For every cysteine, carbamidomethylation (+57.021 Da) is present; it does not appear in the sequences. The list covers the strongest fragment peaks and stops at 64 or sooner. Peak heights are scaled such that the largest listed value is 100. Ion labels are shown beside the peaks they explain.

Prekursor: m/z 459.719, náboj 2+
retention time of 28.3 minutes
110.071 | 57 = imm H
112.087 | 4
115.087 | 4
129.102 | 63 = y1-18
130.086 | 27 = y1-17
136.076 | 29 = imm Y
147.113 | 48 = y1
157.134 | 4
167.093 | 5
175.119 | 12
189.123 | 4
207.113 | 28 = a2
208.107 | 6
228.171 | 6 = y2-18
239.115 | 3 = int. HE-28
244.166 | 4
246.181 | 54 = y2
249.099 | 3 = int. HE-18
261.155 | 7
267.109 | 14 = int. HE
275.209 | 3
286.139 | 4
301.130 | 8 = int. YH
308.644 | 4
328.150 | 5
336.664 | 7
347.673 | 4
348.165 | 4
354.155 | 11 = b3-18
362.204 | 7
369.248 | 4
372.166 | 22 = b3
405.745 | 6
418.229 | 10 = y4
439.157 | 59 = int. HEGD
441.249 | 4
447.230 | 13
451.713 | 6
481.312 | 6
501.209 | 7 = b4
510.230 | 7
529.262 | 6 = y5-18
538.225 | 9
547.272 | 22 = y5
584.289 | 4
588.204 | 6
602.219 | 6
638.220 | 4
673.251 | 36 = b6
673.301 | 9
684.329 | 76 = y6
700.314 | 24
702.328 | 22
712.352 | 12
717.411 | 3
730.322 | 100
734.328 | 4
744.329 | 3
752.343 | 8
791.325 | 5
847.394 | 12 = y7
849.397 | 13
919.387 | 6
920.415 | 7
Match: AYHEGDVK
Probability: 99%
Also possible: none in contention
Chemical formula: C40H59N11O14
Calculated monoisotopic mass: 917.4243 Da
Explained intensity: 61%
Backbone bonds with an ion: 6 of 7
Neutral mass: 917.423 Da
Residues the ladder does not order: G5-D6

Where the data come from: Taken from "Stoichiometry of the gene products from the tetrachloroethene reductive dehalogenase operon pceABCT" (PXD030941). Protein digestion was performed with trypsin. These spectra were measured on Orbitrap Exploris 480.